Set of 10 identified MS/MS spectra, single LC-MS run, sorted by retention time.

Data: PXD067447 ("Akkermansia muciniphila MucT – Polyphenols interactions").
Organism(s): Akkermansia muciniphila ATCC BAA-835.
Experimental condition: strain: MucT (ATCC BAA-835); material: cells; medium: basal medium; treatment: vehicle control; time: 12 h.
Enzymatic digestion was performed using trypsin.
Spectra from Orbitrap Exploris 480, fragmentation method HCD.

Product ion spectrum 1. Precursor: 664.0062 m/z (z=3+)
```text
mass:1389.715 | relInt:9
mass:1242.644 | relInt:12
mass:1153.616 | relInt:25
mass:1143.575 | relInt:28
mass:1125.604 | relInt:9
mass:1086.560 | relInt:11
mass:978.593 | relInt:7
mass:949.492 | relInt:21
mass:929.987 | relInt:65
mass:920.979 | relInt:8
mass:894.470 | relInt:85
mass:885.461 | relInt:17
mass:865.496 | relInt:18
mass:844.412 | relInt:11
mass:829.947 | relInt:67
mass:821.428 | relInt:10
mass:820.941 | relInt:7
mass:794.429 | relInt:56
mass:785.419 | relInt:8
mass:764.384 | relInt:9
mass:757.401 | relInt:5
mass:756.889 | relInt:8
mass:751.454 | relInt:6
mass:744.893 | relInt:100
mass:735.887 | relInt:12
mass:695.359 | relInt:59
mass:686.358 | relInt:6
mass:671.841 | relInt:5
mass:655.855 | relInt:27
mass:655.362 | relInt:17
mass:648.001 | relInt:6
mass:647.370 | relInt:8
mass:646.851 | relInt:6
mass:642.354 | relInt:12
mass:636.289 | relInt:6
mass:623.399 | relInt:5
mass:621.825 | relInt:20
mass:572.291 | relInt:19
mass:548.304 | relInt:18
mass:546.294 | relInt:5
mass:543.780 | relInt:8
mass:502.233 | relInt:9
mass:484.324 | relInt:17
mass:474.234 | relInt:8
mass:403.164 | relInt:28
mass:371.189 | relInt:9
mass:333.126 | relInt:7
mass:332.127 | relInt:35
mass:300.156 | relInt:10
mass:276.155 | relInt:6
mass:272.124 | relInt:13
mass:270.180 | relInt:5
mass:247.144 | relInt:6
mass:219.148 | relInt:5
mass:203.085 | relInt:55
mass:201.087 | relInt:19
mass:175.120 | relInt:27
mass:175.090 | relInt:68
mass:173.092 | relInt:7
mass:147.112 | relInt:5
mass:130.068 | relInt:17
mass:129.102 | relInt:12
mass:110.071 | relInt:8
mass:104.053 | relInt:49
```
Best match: MAEAVVFVGHGKTDGSKEK - very strong
Intensity explained: 81%
Interpreted peaks: 104.053 is imm(M), 110.071 is imm(H), 129.102 is y1-H2O, 130.068 is y2-NH3++, 147.112 is y1, 173.092 is AE-CO internal, 175.090 is a2, 201.087 is AE internal, 203.085 is b2, 219.148 is VF-CO internal, 247.144 is VF internal, 270.180 is AVV internal, 272.124 is AEA internal, 276.155 is y2, 300.156 is EAV internal, 332.127 is b3, 371.189 is AEAV internal, 403.164 is b4, 474.234 is a5, 502.233 is b5, 543.780 is y10++, 548.304 is y5, 572.291 is y11++, 621.825 is y12++, 686.358 is y13-H2O++, 695.359 is y13++, 735.887 is y14-H2O++, 744.893 is y14++, 764.384 is y7, 785.419 is y15-H2O++, 794.429 is y15++, 820.941 is y16-H2O++, 821.428 is y16-NH3++, 829.947 is y16++, 885.461 is y17-H2O++, 894.470 is y17++, 920.979 is y18-H2O++, 929.987 is y18++, 949.492 is y9, 1086.560 is y10, 1143.575 is y11, 1242.644 is y12, 1389.715 is y13

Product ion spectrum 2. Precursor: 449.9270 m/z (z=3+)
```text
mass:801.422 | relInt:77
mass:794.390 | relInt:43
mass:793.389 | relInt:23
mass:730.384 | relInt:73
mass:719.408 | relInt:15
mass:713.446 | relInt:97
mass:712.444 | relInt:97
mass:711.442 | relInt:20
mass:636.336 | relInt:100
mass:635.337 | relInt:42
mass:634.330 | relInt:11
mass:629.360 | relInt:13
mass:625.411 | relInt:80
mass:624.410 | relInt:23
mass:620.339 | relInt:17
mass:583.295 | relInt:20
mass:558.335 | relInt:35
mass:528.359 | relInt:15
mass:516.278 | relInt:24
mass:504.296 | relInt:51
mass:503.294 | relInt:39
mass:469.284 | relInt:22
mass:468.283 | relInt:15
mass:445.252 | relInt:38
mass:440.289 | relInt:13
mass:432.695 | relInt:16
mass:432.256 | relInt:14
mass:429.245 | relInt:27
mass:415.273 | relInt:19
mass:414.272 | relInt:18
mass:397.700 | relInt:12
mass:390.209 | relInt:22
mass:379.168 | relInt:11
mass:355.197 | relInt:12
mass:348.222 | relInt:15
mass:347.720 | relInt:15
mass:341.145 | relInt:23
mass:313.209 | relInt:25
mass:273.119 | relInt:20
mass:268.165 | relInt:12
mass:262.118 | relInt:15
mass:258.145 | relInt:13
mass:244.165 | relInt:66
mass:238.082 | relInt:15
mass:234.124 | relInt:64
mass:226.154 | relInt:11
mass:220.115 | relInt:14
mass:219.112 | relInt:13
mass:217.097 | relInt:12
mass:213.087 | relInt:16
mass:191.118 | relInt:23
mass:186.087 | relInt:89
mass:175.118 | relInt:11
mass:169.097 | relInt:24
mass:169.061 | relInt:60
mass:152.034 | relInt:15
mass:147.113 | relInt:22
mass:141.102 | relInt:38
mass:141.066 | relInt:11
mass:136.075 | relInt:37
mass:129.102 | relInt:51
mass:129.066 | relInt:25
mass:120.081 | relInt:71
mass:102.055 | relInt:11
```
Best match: SGAYKLVISPQGK - strong
Intensity explained: 10%
Interpreted peaks: 129.102 is y1-H2O, 136.075 is imm(Y), 147.113 is y1, 429.245 is y4, 516.278 is y5, 620.339 is b6, 629.360 is y6, 719.408 is b7
Probable second peptide in the scan: GQSPLGLPK [z=2] - 186.087 is b2, 244.165 is y2, 273.119 is b3, 414.272 is y4, 624.410 is y6, 711.442 is y7

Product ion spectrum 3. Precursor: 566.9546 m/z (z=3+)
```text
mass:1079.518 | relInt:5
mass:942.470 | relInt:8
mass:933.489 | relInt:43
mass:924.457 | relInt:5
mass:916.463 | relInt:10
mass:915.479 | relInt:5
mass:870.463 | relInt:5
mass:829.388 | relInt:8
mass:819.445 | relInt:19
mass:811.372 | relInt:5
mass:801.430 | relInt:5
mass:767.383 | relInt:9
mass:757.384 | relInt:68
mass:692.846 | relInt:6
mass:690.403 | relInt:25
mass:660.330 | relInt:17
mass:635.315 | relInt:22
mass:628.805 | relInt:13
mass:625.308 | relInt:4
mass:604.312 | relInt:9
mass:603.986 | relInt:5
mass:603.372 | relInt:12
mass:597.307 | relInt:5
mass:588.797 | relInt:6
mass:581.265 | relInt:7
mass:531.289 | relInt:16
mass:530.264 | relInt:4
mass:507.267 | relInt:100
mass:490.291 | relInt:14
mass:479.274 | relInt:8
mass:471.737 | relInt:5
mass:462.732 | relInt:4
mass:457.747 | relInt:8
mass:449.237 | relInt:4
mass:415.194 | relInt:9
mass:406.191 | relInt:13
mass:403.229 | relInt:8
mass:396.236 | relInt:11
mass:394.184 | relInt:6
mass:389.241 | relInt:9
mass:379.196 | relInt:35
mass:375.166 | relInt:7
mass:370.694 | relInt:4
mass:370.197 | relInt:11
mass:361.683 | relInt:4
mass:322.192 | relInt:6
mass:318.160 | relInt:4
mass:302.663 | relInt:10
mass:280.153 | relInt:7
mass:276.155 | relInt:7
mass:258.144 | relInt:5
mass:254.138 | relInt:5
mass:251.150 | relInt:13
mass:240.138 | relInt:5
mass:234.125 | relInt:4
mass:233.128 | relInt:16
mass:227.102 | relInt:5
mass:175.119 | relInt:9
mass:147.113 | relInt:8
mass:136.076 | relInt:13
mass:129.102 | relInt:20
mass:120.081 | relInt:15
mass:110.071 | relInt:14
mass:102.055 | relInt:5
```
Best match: ADKEHFTLPEQVER - very strong
Intensity explained: 34%
Interpreted peaks: 102.055 is imm(E), 110.071 is imm(H), 120.081 is imm(F), 175.119 is y1, 379.196 is y6++, 403.229 is y3, 406.191 is b7-H2O++, 415.194 is b7++, 462.732 is b8-H2O++, 471.737 is b8++, 531.289 is y4, 581.265 is b5, 660.330 is y5, 692.846 is y11++, 757.384 is y6, 811.372 is b7-H2O, 829.388 is b7, 870.463 is y7, 924.457 is b8-H2O, 942.470 is b8

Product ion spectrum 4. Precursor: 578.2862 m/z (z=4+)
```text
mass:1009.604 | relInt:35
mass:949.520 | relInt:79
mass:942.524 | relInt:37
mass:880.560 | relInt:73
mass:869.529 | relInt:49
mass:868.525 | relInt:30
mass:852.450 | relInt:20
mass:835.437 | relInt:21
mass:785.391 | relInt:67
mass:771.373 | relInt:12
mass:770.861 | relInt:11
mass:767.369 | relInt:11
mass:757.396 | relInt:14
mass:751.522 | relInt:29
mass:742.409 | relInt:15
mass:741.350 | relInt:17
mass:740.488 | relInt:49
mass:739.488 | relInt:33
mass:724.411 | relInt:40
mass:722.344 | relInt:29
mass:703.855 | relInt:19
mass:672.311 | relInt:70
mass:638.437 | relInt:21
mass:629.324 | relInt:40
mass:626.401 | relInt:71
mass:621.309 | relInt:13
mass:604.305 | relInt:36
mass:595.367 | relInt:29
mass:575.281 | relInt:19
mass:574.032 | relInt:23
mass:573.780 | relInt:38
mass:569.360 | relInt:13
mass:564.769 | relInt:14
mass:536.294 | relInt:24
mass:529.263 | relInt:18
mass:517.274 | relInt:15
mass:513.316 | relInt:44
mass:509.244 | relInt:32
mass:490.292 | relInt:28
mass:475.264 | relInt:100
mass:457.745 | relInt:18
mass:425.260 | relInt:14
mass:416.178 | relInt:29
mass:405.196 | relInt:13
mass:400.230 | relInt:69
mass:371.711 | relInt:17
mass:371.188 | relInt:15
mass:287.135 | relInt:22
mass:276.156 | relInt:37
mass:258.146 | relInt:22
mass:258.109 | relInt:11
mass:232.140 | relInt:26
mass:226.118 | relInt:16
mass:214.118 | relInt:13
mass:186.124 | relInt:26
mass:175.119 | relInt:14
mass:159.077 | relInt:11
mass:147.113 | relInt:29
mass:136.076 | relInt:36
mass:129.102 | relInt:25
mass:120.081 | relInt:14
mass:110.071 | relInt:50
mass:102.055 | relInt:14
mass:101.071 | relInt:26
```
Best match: EIRHPHSGMTLFYHSLGDGR - strong
Intensity explained: 25%
Interpreted peaks: 102.055 is a1, 110.071 is imm(H), 120.081 is imm(F), 136.076 is imm(Y), 175.119 is y1, 232.140 is y2, 258.146 is SLG internal, 371.188 is y7++, 517.274 is y5, 536.294 is b4, 564.769 is b10-H2O++, 573.780 is b10++, 574.032 is precursor-NH3++++, 604.305 is y6, 621.309 is b11-H2O++, 703.855 is b12++, 741.350 is y7, 770.861 is y14++, 785.391 is b13++
Probable second peptide in the scan: TGQEIILPQR [z=2] - 159.077 is b2, 287.135 is b3, 400.230 is y3, 416.178 is b4, 513.316 is y4, 529.263 is b5, 626.401 is y5, 739.488 is y6, 868.525 is y7

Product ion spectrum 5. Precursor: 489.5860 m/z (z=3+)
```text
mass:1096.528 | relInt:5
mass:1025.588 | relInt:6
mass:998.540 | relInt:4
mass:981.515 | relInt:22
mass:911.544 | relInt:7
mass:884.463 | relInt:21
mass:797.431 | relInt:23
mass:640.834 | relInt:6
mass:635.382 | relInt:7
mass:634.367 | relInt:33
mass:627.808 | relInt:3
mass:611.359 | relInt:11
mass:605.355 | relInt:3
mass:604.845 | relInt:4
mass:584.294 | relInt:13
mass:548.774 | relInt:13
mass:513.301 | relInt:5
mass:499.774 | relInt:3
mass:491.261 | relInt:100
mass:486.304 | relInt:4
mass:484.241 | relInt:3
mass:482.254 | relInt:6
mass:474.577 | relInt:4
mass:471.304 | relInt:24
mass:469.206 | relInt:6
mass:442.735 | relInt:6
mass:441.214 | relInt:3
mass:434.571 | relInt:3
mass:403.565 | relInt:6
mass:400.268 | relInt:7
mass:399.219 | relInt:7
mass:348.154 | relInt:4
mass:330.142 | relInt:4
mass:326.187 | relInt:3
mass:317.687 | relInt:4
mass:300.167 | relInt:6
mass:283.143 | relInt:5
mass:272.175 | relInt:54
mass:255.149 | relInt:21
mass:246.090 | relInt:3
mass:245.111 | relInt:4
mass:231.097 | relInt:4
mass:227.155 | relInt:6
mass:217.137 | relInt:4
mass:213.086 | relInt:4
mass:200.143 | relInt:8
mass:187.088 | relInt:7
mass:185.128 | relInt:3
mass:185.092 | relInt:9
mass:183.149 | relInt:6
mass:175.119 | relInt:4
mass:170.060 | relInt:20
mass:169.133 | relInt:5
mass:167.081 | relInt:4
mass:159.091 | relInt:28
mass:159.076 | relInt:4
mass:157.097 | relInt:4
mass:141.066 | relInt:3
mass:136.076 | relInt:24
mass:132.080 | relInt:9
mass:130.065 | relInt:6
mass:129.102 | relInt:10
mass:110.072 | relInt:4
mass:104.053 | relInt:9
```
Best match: WIADPSYYAKPR - very strong
Intensity explained: 66%
Interpreted peaks: 136.076 is imm(Y), 157.097 is PS-CO internal, 159.091 is imm(W), 167.081 is PS-H2O internal, 175.119 is y1, 185.092 is PS internal, 185.128 is IA internal, 213.086 is DP internal, 272.175 is y2, 300.167 is b2, 317.687 is y5++, 330.142 is PSY-H2O internal, 348.154 is PSY internal, 399.219 is y6++, 400.268 is y3, 442.735 is y7++, 471.304 is y4, 482.254 is y8-H2O++, 491.261 is y8++, 548.774 is y9++, 584.294 is y10++, 634.367 is y5, 640.834 is y11++, 797.431 is y6, 884.463 is y7, 981.515 is y8

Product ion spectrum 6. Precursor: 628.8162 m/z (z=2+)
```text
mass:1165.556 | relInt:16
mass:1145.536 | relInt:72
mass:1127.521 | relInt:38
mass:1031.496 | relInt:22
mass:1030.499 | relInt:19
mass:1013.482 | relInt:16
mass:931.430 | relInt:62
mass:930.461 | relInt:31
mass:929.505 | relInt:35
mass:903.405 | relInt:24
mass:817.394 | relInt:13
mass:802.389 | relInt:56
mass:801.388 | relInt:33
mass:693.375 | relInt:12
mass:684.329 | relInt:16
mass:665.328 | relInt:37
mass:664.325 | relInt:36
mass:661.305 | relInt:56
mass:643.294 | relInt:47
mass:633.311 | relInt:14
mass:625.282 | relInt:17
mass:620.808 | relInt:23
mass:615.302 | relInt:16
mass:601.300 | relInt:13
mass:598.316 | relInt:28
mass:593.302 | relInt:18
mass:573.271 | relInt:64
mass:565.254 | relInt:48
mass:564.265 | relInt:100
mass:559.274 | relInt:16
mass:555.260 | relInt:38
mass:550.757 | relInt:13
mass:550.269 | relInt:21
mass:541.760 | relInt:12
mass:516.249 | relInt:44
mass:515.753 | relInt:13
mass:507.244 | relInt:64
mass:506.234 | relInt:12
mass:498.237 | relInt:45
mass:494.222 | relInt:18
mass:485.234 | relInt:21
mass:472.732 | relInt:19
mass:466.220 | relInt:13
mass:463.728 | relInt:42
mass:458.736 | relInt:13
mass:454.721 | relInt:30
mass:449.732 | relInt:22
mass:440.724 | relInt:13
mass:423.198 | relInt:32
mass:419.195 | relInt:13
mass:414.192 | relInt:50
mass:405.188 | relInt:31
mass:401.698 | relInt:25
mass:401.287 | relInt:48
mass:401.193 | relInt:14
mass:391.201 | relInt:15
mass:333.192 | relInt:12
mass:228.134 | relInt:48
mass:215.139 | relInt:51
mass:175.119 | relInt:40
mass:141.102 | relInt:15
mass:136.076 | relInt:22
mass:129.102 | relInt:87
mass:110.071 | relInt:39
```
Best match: GGLVEHVAGMMR - very strong
Intensity explained: 15%
Interpreted peaks: 110.071 is imm(H), 175.119 is y1, 228.134 is b3, 401.193 is y7++, 494.222 is y4, 541.760 is b11++, 565.254 is y5, 593.302 is b6, 664.325 is y6, 801.388 is y7

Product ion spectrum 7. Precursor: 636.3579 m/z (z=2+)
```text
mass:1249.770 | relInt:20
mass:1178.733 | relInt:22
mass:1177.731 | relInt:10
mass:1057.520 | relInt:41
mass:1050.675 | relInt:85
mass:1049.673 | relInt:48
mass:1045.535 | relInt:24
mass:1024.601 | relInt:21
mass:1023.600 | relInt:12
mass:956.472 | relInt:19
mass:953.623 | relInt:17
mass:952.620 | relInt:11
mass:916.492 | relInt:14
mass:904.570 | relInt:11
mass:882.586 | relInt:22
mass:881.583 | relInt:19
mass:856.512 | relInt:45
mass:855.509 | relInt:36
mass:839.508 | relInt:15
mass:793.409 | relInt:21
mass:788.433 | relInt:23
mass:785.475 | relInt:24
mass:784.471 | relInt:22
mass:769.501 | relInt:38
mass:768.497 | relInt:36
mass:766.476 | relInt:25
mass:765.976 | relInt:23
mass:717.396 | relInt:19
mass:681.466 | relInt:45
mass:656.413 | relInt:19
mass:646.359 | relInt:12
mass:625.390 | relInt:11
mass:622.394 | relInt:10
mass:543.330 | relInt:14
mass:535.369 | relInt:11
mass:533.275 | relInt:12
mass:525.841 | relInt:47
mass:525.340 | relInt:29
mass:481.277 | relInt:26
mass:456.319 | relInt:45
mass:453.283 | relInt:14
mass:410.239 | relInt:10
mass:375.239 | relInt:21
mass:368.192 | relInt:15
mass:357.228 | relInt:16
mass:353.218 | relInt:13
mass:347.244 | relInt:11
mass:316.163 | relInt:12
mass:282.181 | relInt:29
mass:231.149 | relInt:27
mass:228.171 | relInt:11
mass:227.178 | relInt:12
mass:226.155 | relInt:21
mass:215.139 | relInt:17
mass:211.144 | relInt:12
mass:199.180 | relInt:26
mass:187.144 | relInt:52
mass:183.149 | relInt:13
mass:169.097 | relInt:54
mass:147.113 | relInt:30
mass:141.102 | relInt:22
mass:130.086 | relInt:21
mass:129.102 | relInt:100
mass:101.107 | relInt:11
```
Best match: LLEQAALSCPVK - strong
Intensity explained: 19%
Interpreted peaks: 101.107 is imm(K), 129.102 is y1-H2O, 130.086 is y1-NH3, 147.113 is y1, 199.180 is a2, 227.178 is b2, 533.275 is y5, 646.359 is y6, 717.396 is y7, 788.433 is y8, 916.492 is y9, 1045.535 is y10
Probable second peptide in the scan: KVFPAIAGAPALSPKPLVK [z=3] - 228.171 is b2, 375.239 is b3, 456.319 is y4, 543.330 is b5, 656.413 is b6, 681.466 is y6, 768.497 is y7, 784.471 is b8, 855.509 is b9, 881.583 is y8, 952.620 is y9, 1023.600 is b11, 1049.673 is y10, 1177.731 is y12

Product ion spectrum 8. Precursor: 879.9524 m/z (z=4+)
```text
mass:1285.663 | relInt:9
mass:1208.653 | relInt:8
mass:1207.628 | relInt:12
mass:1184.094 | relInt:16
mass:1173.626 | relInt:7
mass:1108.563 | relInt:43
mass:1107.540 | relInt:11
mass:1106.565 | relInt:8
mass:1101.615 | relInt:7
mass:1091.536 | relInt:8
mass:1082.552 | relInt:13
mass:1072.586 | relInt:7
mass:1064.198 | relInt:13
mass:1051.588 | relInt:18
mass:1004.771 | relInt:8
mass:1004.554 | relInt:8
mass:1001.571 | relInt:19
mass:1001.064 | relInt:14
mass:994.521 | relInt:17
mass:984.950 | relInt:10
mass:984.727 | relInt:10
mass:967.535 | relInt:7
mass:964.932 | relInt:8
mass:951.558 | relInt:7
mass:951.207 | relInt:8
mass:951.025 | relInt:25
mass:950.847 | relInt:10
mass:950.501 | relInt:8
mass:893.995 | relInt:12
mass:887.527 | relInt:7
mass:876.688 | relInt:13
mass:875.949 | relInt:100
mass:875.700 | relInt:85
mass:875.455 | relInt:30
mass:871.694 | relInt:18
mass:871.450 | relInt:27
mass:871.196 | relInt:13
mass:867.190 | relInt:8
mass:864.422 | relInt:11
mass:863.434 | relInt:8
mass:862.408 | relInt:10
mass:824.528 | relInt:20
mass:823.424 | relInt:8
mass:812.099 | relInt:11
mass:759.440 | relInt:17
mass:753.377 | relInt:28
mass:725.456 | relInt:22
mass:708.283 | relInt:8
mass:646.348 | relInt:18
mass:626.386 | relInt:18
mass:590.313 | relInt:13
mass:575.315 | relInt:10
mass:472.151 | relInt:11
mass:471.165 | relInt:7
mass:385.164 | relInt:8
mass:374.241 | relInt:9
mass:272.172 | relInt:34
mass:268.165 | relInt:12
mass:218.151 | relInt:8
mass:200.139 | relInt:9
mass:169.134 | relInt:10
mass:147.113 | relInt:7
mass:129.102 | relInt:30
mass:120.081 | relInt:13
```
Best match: QACADLKADAANDQTTLAERAPFVEKIASLNNK - strong
Intensity explained: 40%
Interpreted peaks: 120.081 is imm(F), 129.102 is y1-H2O, 147.113 is y1, 471.165 is b5-H2O, 472.151 is b5-NH3, 575.315 is y5, 646.348 is y6, 759.440 is y7, 875.455 is precursor-H2O++++, 875.700 is precursor-NH3++++, 875.949 is precursor-NH3++++ M+1, 887.527 is y8, 893.995 is y16++, 1001.064 is y18++, 1001.571 is y18++ M+1, 1051.588 is y19++, 1106.565 is y31+++
Probable second peptide in the scan: VLKDAVVVSSGDDFVNIQYTDGVAK [z=3] - 218.151 is y2, 374.241 is y4, 590.313 is y6, 626.386 is b6, 725.456 is b7, 753.377 is y7, 824.528 is b8, 994.521 is y9, 1108.563 is y10, 1207.628 is y11, 1285.663 is b13

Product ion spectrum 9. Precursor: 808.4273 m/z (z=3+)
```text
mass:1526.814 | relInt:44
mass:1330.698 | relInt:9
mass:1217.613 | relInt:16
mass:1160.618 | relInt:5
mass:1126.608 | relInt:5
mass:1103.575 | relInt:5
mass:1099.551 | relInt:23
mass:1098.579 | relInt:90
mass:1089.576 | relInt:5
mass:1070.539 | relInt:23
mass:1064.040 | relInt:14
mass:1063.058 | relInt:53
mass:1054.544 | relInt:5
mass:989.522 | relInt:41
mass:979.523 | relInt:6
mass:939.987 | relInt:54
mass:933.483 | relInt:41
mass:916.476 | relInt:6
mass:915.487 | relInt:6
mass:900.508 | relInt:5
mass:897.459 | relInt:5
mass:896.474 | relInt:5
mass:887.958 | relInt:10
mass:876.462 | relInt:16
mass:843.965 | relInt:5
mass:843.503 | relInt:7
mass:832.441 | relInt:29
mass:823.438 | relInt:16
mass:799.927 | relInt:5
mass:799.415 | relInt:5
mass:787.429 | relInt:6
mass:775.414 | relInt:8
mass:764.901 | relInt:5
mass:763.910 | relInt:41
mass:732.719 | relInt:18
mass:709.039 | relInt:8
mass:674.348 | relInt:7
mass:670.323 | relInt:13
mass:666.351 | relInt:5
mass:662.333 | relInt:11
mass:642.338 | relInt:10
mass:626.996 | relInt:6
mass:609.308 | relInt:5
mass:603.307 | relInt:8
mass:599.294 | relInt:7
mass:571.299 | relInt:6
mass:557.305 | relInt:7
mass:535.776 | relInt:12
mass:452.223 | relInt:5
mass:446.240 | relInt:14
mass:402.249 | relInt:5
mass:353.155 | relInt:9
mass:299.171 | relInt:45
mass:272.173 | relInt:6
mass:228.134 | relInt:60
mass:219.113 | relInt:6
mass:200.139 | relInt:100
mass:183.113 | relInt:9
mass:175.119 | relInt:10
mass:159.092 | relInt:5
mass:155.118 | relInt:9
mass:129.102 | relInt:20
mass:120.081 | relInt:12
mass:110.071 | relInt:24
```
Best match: NIAFVSQHPVLFHGTIMENIR - very strong
Intensity explained: 79%
Interpreted peaks: 110.071 is imm(H), 120.081 is imm(F), 175.119 is y1, 200.139 is a2, 219.113 is AF internal, 228.134 is b2, 299.171 is b3, 353.155 is SQH internal, 402.249 is y3, 446.240 is b4, 452.223 is VSQH internal, 535.776 is y9++, 609.308 is y10++, 662.333 is y5, 709.039 is y18+++, 732.719 is y19+++, 763.910 is y13++, 775.414 is y6, 823.438 is y14-H2O++, 832.441 is y14++, 876.462 is y7, 887.958 is y15-NH3++, 896.474 is y15++, 897.459 is b8, 933.483 is y8, 939.987 is y16++, 989.522 is y17++, 1054.544 is y18-NH3++, 1063.058 is y18++, 1070.539 is y9, 1089.576 is y19-H2O++, 1098.579 is y19++, 1217.613 is y10, 1330.698 is y11, 1526.814 is y13

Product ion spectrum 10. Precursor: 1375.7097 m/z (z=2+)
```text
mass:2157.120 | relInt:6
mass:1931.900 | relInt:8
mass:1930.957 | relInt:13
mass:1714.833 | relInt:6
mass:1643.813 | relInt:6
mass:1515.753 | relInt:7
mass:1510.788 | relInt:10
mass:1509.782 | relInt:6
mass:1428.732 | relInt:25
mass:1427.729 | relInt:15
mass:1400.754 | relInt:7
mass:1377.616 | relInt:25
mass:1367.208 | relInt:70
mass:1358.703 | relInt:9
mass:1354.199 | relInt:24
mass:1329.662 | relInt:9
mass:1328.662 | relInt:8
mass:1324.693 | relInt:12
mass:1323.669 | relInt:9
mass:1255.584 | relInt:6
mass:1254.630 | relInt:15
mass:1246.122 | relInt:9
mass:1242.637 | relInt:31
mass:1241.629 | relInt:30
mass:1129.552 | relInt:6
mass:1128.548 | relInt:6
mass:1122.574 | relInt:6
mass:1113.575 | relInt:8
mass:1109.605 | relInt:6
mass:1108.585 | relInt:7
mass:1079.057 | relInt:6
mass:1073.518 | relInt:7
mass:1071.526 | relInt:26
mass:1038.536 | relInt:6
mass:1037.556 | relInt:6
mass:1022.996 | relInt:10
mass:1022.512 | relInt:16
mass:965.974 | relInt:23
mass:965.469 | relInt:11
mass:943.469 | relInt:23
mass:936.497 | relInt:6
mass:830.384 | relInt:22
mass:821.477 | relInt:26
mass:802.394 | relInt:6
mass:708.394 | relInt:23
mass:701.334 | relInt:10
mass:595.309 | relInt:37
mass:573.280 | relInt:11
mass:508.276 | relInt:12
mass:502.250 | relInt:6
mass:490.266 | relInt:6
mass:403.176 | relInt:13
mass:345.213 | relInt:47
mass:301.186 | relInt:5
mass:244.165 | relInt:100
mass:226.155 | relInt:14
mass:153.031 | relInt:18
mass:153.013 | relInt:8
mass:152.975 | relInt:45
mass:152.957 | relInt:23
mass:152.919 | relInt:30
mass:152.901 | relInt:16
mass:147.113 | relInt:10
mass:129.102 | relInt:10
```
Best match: MRDVAQEIQGLSVSQATDILSYTPK - very strong
Intensity explained: 58%
Interpreted peaks: 129.102 is y1-H2O, 147.113 is y1, 226.155 is y2-H2O, 244.165 is y2, 345.213 is y3, 403.176 is b3, 490.266 is y4-H2O, 502.250 is b4, 508.276 is y4, 573.280 is b5, 595.309 is y5, 701.334 is b6, 708.394 is y6, 821.477 is y7, 830.384 is b7, 936.497 is y8, 943.469 is b8, 965.469 is b18++, 965.974 is b18++ M+1, 1037.556 is y9, 1071.526 is b9, 1108.585 is y10, 1128.548 is b10, 1129.552 is b10 M+1, 1241.629 is b11, 1242.637 is b11 M+1, 1323.669 is y12, 1328.662 is b12, 1329.662 is b12 M+1, 1427.729 is b13, 1428.732 is b13 M+1, 1509.782 is y14, 1510.788 is y14 M+1